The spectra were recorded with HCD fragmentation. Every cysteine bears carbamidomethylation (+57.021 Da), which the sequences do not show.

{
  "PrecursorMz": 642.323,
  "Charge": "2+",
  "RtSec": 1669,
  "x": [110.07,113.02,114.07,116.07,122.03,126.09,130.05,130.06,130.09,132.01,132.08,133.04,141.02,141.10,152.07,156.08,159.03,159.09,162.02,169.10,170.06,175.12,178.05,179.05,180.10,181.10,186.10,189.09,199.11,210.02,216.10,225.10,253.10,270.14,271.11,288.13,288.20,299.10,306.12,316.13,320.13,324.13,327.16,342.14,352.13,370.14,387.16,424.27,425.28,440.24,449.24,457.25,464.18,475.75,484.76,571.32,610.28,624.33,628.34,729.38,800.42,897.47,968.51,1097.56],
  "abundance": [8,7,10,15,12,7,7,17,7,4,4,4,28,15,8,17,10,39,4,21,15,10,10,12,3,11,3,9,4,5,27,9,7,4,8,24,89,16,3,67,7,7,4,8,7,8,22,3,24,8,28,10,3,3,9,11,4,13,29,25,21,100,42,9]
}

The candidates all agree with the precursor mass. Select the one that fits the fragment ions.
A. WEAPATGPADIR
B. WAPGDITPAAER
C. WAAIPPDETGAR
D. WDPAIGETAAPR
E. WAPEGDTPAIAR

A, peptide WEAPATGPADIR. Match counts for b and y ions: 12 for A, 2 for B, 2 for C, 2 for D and 3 for E.

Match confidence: 0.99
Annotation:
- 897.47: y9
- 288.20: y2
- 316.13: b2
- 968.51: y10
- 159.09: immonium W
- 628.34: y6
- 449.24: y9^2
- 729.38: y7
- 288.13: a2
- 387.16: b3
- 800.42: y8
- 169.10: internal AP
- 141.10: internal AP-CO
- 571.32: y5
- 175.12: y1
- 484.76: y10^2
- 440.24: y9-H2O^2
- 327.16: internal PATG
- 270.14: internal PAT
- 475.75: y10-H2O^2